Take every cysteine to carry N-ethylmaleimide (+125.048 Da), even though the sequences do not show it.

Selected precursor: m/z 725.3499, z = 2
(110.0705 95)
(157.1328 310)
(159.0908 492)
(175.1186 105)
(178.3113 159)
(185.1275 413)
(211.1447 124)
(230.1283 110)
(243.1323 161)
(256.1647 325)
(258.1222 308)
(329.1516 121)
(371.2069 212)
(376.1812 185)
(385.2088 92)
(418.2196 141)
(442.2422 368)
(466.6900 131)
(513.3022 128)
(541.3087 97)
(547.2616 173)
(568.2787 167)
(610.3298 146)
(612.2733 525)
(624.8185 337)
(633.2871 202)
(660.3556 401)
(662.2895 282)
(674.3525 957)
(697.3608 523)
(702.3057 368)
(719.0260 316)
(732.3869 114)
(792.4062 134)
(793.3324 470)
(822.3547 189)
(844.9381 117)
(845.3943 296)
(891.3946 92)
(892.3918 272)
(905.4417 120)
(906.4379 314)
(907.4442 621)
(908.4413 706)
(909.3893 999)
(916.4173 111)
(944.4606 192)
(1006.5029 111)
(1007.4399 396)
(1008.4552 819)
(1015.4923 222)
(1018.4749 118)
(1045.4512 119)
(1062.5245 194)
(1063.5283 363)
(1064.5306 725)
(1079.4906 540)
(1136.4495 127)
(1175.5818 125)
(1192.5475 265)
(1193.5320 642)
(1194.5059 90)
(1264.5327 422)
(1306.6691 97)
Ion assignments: a2 157.13, immonium W 159.09, y1 175.12, b2 185.13, b3 371.21, y3 418.22, b4 442.24, b5 541.31, b6-H2O 610.33, y10^2 633.29, y6 822.35, y7 909.39, y8-CH4SO 944.46, y8 1008.46, y9-CH4SO 1015.49, y9 1079.49
Interpretation: LAWAVSEM[+15.9949]QGWR (99%)
Matched intensity: 29% | Bond coverage: 7 of 11 | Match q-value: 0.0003

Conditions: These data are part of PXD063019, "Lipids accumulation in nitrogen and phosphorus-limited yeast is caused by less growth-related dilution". The study's record names Yarrowia lipolytica and Rhodotorula toruloides. Recorded for this sample: strain: IFO0880; material: cells; method: label-free data-dependent acquisition, Orbitrap Fusion Lumos. Protein digestion was performed with trypsin. The experiment used HCD for fragmentation.